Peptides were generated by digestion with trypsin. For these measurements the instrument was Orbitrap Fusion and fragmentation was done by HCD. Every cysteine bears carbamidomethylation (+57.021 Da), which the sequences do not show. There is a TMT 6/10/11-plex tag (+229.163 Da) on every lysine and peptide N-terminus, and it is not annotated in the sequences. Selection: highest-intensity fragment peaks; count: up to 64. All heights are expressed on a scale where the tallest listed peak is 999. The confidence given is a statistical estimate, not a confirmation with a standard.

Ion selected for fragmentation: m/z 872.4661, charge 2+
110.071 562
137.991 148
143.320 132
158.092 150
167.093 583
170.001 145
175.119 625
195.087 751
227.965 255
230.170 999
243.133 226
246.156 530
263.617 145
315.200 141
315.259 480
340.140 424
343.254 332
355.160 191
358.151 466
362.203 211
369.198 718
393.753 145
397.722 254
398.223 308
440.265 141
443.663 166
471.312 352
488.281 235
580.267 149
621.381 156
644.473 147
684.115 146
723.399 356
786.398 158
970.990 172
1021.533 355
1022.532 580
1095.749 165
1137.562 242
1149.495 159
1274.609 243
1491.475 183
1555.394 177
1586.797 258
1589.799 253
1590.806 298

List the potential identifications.
IQHDAIYGEIEAR
Estimated confidence: 99%
Not ruled out: none in contention

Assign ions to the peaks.
- 175.119: y1
- 246.156: y2
- 488.281: y4
- 1021.533: y9
- 343.254: b1
- 471.312: b2
- 723.399: b4
- 158.092: y1-NH3
- 315.259: a1
- 110.071: immonium H
- 230.170: cleaved tag

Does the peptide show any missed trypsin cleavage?
There are none.

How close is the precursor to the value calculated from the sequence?
The theoretical value, m/z 872.4650, yields a relative error of +1.3 ppm.

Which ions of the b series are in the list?
b1, b2 and b4.

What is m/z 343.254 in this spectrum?
Peak at m/z 343.254, assigned b1: the first residue (I), charge 1+.